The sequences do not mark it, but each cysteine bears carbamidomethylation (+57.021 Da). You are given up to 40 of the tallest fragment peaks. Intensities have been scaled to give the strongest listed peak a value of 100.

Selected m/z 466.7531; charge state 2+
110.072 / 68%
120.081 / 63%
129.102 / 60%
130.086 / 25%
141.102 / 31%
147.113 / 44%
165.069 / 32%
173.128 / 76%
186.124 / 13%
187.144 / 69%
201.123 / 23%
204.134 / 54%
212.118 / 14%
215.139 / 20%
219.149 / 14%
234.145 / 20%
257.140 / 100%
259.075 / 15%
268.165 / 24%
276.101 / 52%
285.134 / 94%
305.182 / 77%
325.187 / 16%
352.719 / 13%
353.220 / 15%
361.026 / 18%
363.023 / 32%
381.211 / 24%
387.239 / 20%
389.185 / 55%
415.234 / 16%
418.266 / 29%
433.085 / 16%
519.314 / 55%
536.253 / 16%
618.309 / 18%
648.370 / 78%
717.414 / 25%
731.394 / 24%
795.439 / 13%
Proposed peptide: HFPGIFSK (almost certain, 99%)
Modifications: none | Molecular formula: C46H65N11O10 | Monoisotopic mass: 931.4916 Da | Explained intensity: 43% | Backbone bonds with an ion: 5 of 7 | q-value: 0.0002 | Organism: Phaffia rhodozyma | Order taken from the database: P3-I5
Peak identities:
110.072 / 68% imm H
120.081 / 63% imm F
129.102 / 60% y1-H2O
130.086 / 25% y1-NH3
141.102 / 31% ?
147.113 / 44% y1
165.069 / 32% ?
173.128 / 76% ?
186.124 / 13% ?
187.144 / 69% ?
201.123 / 23% ?
204.134 / 54% ?
212.118 / 14% ?
215.139 / 20% ?
219.149 / 14% ?
234.145 / 20% y2
257.140 / 100% a2
259.075 / 15% ?
268.165 / 24% PGI internal
276.101 / 52% ?
285.134 / 94% b2
305.182 / 77% ?
325.187 / 16% ?
352.719 / 13% ?
353.220 / 15% ?
361.026 / 18% ?
363.023 / 32% ?
381.211 / 24% y3
387.239 / 20% ?
389.185 / 55% ?
415.234 / 16% FPGI internal
418.266 / 29% ?
433.085 / 16% ?
519.314 / 55% ?
536.253 / 16% ?
618.309 / 18% ?
648.370 / 78% y6
717.414 / 25% ?
731.394 / 24% ?
795.439 / 13% y7

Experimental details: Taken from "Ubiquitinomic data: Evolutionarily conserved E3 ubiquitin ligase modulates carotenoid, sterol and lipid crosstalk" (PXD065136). Sample species: Phaffia rhodozyma. Conditions of this sample: strain: CBS 6938; material: cells; time: 12 h culture; extract: K-ε-GG ubiquitin remnant peptide enrichment. The proteins underwent trypsin digestion. The measurements used Q Exactive HF-X as the mass spectrometer and HCD for fragmentation.